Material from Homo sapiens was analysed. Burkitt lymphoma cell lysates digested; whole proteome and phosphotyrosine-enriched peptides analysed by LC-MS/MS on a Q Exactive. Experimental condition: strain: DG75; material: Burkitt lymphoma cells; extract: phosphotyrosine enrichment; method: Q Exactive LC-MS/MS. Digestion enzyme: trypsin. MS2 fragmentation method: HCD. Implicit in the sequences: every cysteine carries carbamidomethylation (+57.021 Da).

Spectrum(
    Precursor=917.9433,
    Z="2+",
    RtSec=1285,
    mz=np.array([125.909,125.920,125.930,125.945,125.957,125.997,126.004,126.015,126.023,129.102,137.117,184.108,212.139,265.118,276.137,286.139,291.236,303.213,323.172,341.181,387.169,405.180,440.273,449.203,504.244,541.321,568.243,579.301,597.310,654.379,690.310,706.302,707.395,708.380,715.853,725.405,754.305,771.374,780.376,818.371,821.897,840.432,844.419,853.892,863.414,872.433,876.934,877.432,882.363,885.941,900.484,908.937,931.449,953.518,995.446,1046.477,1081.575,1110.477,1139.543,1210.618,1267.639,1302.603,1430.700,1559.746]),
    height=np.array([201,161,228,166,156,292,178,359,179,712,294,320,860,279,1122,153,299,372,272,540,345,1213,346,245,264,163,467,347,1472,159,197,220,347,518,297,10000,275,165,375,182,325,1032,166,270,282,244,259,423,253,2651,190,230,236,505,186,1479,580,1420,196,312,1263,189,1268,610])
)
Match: M(ox)KEYGEQIDPSTHRK (confidence 99%)
Mods: oxidation on M1; Elemental formula: C77H123N23O27S; Precursor error: +2.2 ppm; Intensity explained: 80%; Protein's organism: Homo sapiens; Residues the ladder does not order: P10-S11, R14-K15
Matched peaks:
129.102 y1-H2O
212.139 b2-CH4SO
276.137 b2
286.139 internal-PST
303.213 y2
341.181 b3-CH4SO
387.169 b3-H2O
405.180 b3
440.273 y3
504.244 b4-CH4SO
541.321 y4
568.243 b4
579.301 internal-PSTHR
690.310 b6-CH4SO
707.395 y6-H2O
708.380 y6-NH3
715.853 y12²⁺
725.405 y6
754.305 b6
771.374 y13-H2O²⁺
780.376 y13²⁺
818.371 b7-CH4SO
840.432 y7
844.419 y14²⁺
882.363 b7
885.941 p-CH4SO²⁺
908.937 p-H2O²⁺
931.449 b8-CH4SO
953.518 y8
995.446 b8
1046.477 b9-CH4SO
1081.575 y9
1110.477 b9
1210.618 y10
1267.639 y11
1430.700 y12
1559.746 y13